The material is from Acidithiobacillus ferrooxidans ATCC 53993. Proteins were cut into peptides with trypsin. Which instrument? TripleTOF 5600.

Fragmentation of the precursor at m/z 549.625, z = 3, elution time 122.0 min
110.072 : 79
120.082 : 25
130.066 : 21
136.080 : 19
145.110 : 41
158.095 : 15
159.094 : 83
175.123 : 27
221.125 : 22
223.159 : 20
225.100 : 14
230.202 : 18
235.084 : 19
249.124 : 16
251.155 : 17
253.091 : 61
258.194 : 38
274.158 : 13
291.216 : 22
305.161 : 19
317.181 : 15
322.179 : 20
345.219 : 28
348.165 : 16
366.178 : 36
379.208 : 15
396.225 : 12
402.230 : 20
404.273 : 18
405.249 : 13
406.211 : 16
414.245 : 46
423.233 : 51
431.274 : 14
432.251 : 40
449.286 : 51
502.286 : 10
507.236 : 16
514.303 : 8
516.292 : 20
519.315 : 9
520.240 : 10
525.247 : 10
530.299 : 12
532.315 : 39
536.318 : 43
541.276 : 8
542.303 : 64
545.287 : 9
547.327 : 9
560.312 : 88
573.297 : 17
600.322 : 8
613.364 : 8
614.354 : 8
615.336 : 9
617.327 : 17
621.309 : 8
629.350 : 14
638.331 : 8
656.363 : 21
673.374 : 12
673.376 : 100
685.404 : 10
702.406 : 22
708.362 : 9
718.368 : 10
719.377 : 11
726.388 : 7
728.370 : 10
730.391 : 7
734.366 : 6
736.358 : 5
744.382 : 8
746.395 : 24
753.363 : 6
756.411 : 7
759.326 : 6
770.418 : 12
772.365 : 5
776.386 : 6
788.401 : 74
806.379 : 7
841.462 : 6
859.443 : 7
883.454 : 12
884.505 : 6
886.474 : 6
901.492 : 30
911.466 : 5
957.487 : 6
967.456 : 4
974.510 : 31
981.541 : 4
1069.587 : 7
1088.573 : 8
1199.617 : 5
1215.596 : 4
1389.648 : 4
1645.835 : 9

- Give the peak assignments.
  423.233 is y3 +TFR, 536.318 is y4 +L, 673.376 is y5 +H, 788.401 is y6 +D, 901.492 is y7 +L, 258.194 is b1 +[+144.1021]-L, 345.219 is b2 +S, 432.251 is b3 +S, 560.312 is b4 +Q, 746.395 is b5 +W, 974.510 is b7 +LD, 158.095 is y1-NH3, 305.161 is y2-NH3, 406.211 is y3-NH3, 656.363 is y5-NH3, 414.245 is b3-H2O, 542.303 is b4-H2O, 728.370 is b5-H2O, 841.462 is b6-H2O, 957.487 is b7-NH3, 230.202 is a1, 249.124 is internal TF, 253.091 is internal DH, 366.178 is internal LDH, 110.072 is immonium H, 120.082 is immonium F, 159.094 is immonium W, 145.110 is intact tag

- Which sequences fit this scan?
  [+144.1021]-LSSQWLDHLTFR (prob. 99%)

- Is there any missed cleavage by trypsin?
  Zero.

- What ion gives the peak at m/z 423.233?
  m/z 423.233 is labelled y3, which refers to the last 3 residues (TFR), charge 1+.

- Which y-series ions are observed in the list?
  y3, y4, y5, y6 and y7.